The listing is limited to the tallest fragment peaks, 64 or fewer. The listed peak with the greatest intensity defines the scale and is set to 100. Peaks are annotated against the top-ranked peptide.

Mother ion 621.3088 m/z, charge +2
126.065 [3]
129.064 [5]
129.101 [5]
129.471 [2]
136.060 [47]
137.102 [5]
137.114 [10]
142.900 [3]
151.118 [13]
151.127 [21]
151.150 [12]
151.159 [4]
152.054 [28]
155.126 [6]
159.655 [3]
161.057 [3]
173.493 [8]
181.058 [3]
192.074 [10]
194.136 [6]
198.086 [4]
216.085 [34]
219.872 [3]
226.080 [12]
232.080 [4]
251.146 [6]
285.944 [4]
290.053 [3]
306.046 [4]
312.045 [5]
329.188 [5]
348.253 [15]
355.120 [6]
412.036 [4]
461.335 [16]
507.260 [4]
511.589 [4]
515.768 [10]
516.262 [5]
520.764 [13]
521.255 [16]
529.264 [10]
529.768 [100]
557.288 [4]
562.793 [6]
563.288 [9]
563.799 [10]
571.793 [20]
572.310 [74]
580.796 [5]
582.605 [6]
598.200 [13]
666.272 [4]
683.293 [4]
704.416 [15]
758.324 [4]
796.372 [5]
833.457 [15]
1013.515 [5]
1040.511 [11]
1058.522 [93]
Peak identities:
137.114 y_1-H2O
155.126 y_1
348.253 y_3
461.335 y_4
515.768 y_9-H3PO4++
516.262 y_9-H3PO4++ isotope
572.310 precursor-H3PO4++
683.293 b_6-H3PO4
704.416 y_6
796.372 b_7-H3PO4
833.457 y_7
Hits:
- IS(+79.97)QENEIGK(+8.01)K(+8.01) [secure]
Formula: C36[13C]12H85N10[15N]4O21P; Bonds covered: 5 of 9; Protein: Nibrin (NBN, O60934); Location: 614-623; Taxon: Homo sapiens; Residues the ladder does not order: I1-Q3, N5-E6, G8-K9

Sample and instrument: The biological source of the sample is Homo sapiens. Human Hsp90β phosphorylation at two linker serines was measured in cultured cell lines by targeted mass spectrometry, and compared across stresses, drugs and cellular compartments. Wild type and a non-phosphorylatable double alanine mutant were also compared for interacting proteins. Instrument = Orbitrap Fusion.